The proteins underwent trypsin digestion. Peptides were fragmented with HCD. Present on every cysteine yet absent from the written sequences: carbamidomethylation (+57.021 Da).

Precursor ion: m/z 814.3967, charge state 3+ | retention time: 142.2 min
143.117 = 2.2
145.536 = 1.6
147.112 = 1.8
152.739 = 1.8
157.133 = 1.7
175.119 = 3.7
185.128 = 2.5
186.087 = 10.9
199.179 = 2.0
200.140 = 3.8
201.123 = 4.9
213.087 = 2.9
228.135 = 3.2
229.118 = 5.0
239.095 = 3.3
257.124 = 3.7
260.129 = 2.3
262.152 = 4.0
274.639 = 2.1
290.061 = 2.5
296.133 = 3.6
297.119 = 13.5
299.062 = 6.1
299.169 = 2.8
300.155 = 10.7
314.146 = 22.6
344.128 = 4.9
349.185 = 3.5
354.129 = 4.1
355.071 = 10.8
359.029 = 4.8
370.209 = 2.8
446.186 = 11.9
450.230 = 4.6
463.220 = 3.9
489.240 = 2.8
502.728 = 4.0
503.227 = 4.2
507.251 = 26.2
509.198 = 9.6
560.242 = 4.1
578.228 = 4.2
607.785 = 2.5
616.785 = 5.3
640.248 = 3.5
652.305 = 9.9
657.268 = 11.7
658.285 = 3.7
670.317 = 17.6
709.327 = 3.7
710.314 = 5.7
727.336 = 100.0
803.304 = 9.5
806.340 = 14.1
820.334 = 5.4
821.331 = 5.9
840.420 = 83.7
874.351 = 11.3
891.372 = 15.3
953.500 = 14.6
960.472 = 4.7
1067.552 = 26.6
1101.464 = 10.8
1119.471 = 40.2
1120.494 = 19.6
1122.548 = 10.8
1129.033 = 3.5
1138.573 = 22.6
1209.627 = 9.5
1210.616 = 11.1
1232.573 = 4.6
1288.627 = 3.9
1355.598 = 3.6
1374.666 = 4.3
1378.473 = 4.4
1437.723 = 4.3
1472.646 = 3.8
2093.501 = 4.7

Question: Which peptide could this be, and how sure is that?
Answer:
1) QGQPDMYALDLAANILGYGTSSR, probability 99%

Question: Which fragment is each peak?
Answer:
y1 175.119
y2 262.152
y3 349.185
y4 450.230
y5 507.251
y6 670.317
y7 727.336
y8 840.420
y9 953.500
y10 1067.552
y11 1138.573
y12 1209.627
y14 1437.723
b2 186.087
b3 314.146
b6 657.268
b7 820.334
b8 891.372
b10 1119.471
b11 1232.573
y5-H2O 489.240
y6-H2O 652.305
y7-H2O 709.327
y7-NH3 710.314
b3-H2O 296.133
b3-NH3 297.119
b5-NH3 509.198
b6-NH3 640.248
b7-NH3 803.304
b8-NH3 874.351
b10-H2O 1101.464
int AL-CO 157.133
int AL 185.128
int NI-CO 200.140
int LD-CO 201.123
int PD 213.087
int NI 228.135
int LD 229.118
int AAN 257.124
int ANI 299.169
int ALD 300.155
int PDM 344.128
int LAAN 370.209
int YALD 463.220
int PDMYA 578.228